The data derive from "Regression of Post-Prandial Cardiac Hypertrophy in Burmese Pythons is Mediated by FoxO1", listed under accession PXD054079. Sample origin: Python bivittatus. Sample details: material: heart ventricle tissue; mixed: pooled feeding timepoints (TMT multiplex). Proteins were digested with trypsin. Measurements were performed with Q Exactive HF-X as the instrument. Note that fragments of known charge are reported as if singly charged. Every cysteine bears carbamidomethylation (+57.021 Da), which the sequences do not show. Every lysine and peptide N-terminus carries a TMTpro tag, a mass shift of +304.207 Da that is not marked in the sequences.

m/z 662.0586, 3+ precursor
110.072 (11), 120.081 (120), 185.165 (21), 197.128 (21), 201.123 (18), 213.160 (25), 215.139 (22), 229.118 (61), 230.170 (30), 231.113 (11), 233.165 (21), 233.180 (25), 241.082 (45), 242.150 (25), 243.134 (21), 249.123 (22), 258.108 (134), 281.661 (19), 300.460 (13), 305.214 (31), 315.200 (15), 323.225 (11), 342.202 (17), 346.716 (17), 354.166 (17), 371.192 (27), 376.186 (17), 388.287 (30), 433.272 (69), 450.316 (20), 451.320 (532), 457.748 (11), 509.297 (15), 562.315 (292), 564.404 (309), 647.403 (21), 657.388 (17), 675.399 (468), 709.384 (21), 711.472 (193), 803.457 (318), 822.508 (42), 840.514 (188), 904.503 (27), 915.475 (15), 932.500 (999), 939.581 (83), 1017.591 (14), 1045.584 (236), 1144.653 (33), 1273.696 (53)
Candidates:
* QELQEIVEFLK (0.99)
Modified residues: only the fixed ones | Theoretical neutral mass: 1983.1538 Da | Intensity explained: 92% | Protein match: ATP-dependent zinc metalloprotease YME1L1 (YME1L1, A0A9F2NGF7)
Annotated peaks:
451.320,y1 +K
564.404,y2 +L
711.472,y3 +F
840.514,y4 +E
939.581,y5 +V
433.272,b1 +Q
562.315,b2 +E
675.399,b3 +L
803.457,b4 +Q
932.500,b5 +E
1045.584,b6 +I
1144.653,b7 +V
1273.696,b8 +E
822.508,y4-H2O
657.388,b3-H2O
915.475,b5-NH3
647.403,a3
904.503,a5
1017.591,a6
185.165,internal IV-CO
201.123,internal VE-CO
213.160,internal IV
215.139,internal EL-CO
229.118,internal VE
242.150,internal LQ
243.134,internal EL
258.108,internal QE
342.202,internal EIV
371.192,internal ELQ
376.186,internal VEF
120.081,F immonium
305.214,whole tag